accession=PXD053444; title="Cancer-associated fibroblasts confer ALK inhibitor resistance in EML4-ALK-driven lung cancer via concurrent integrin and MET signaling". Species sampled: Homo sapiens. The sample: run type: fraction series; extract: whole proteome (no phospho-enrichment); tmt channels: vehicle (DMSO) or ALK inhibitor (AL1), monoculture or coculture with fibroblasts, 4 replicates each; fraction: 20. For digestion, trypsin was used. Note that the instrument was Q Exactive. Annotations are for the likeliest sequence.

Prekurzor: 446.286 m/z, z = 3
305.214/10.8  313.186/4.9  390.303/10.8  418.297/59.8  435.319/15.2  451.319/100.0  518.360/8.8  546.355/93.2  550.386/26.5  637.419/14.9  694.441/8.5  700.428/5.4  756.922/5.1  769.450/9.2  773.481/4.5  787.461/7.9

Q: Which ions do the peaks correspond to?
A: 451.319: y1; 550.386: y2; 637.419: y3; 694.441: y4; 418.297: b1; 546.355: b2; 700.428: b4; 787.461: b5; 773.481: y5-H2O; 769.450: b5-H2O; 390.303: a1; 518.360: a2; 305.214: tag ion

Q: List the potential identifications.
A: [+304.2071]-LQPGSVK[+304.2071]
Probability correct: 99%

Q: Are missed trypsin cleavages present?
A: None were missed.

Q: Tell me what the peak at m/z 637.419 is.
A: At m/z 637.419: y3, corresponding to the last 3 residues (SVK), charge 1+.

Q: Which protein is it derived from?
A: Calponin-1 (CNN1, P51911), residues 67 to 73; the same sequence is also encoded elsewhere (other genes: 1).

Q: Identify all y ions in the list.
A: y1, y2, y3 and y4.